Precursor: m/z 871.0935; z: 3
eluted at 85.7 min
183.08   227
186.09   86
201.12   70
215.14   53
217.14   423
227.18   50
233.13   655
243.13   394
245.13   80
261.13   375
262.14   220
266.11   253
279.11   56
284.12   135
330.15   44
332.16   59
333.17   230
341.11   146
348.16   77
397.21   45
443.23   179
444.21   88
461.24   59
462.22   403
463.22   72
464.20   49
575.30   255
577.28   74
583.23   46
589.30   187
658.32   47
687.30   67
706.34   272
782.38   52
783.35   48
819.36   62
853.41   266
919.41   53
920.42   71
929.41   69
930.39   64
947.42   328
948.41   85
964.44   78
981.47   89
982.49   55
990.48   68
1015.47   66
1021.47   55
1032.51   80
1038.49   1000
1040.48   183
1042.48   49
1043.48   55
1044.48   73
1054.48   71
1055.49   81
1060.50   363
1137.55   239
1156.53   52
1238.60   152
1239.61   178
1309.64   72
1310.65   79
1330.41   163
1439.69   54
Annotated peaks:
  262.14 y2
  333.17 y3
  462.22 y4
  575.30 y5
  706.34 y6
  853.41 y7
  981.47 y8
  1038.49 y9
  1137.55 y10
  1238.60 y11
  1309.64 y12
  261.13 b2
  348.16 b3
  461.24 b4
  589.30 b5
  819.36 b7
  947.42 b8
  1060.50 b9
  444.21 y4-H2O
  964.44 y8-NH3
  1021.47 y9-NH3
  330.15 b3-H2O
  443.23 b4-H2O
  687.30 b6-NH3
  929.41 b8-H2O
  930.39 b8-NH3
  1042.48 b9-H2O
  1043.48 b9-NH3
  233.13 a2
  1032.51 a9
  186.09 int GQ
  201.12 int IS
  215.14 int LE-CO
  217.14 int MI-CO
  227.18 int LL
  243.13 int LE
  245.13 int MI
  279.11 int FM
  1239.61 y11 iso1
Best hit: M(ox)ISLQS(fo)DQLLEATVGQFMIEADK (prob. 85%)
Mods: oxidation on M1 and formylation on S6 | Calculated mass: 2610.2557 Da | Precursor error: +1.1 ppm | Matched intensity: 76% | Cleavages seen: 18 of 22

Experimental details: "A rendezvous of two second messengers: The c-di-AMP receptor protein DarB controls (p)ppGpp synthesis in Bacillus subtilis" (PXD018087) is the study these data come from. The sample was taken from Bacillus subtilis subsp. subtilis str. 168. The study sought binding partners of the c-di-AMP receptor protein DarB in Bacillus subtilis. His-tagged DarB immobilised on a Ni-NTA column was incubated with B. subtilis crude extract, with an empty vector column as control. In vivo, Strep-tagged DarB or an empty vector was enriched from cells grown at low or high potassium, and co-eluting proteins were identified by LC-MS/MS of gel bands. Sample details: strain: 168; material: affinity pull-down eluate; extract: SDS-PAGE gel band, in-gel trypsin digest. Enzyme used for proteolysis: trypsin. The fragments were produced by HCD.